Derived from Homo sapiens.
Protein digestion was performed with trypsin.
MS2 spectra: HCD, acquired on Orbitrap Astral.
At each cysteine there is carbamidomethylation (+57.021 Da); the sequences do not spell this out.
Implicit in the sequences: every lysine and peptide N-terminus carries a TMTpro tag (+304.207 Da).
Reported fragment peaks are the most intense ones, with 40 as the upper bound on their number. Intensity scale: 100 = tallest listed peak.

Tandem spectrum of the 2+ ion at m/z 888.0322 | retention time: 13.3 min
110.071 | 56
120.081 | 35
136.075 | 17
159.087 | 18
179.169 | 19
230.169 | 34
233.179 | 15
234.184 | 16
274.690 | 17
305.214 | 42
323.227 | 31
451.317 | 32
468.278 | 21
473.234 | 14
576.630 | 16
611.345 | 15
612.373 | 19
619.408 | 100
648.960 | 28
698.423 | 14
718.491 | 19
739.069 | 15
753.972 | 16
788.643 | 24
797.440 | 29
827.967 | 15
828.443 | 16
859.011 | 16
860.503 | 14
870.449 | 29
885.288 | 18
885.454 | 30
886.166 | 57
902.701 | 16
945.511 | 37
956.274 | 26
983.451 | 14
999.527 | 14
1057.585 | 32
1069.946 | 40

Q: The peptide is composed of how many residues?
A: Residue count: 10.

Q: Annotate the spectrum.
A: 120.081 = immonium F | 136.075 = immonium Y | 305.214 = intact tag | 451.317 = y1 | 468.278 = b1 | 619.408 = y3 | 718.491 = y4 | 797.440 = b4 | 1057.585 = b6

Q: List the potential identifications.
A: YTLDFLVPAK - 99%

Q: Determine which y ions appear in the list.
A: y1, y3 and y4.

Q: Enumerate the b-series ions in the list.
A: b1, b4 and b6.